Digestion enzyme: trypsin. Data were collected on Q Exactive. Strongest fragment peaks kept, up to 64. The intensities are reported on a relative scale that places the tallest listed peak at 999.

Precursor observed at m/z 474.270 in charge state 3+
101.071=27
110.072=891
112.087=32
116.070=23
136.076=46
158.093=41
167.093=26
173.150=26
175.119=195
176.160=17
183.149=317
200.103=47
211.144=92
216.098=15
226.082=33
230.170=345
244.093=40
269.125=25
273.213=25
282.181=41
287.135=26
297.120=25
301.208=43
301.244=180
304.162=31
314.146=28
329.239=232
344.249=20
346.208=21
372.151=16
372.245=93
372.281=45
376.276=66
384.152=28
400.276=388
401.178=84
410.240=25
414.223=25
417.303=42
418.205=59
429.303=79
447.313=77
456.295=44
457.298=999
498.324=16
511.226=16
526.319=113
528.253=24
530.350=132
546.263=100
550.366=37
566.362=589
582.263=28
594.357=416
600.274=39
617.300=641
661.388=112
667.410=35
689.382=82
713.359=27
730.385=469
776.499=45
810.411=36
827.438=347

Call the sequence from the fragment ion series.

Precursor m/z = 474.270, charge = 3+, neutral mass = 1419.788 Da.

y fragments, read from the C-terminus, starting with one water and one proton (19.018):
y1 175.119: +156.101 = R
y2 304.162: +129.043 = E
y3 418.205: +114.043 = N
y4 546.263: +128.058 = Q
y5 617.300: +71.037 = A
y6 730.385: +113.085 = L/I
y7 827.438: +97.053 = P
Mass difference, last y ion to MH+: 593.36 = an unassigned stretch

b series read N-terminus first; origin at a proton (1.007):
b1 329.239: +328.232 = V with the terminal +229.16
b2 400.276: +71.037 = A
b3 457.298: +57.022 = G
b4 594.357: +137.059 = H

Matched peptide: [+229.1629]-VAGHPLAQNER. Calculated mass: 1419.779 Da. The ladders do not distinguish L from I.

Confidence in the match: 90%
Fragment ions: 101.071 imm. Q, 110.072 imm. H, 112.087 imm. R-NH3, 158.093 y(1)-NH3, 175.119 y(1), 183.149 PL-CO internal, 200.103 AQ internal, 211.144 PL internal, 216.098 NE-CO internal, 226.082 NE-H2O internal, 230.170 tag ion, 244.093 NE internal, 282.181 PLA internal, 287.135 y(2)-NH3, 301.244 a(1), 304.162 y(2), 314.146 AQN internal, 329.239 b(1), 346.208 b(5)++, 372.151 QNE internal, 372.281 a(2), 400.276 b(2), 401.178 y(3)-NH3, 410.240 PLAQ internal, 414.223 y(7)++, 418.205 y(3), 429.303 a(3), 457.298 b(3), 528.253 y(4)-H2O, 546.263 y(4), 566.362 a(4), 594.357 b(4), 600.274 y(5)-NH3, 617.300 y(5), 713.359 y(6)-NH3, 730.385 y(6), 810.411 y(7)-NH3, 827.438 y(7)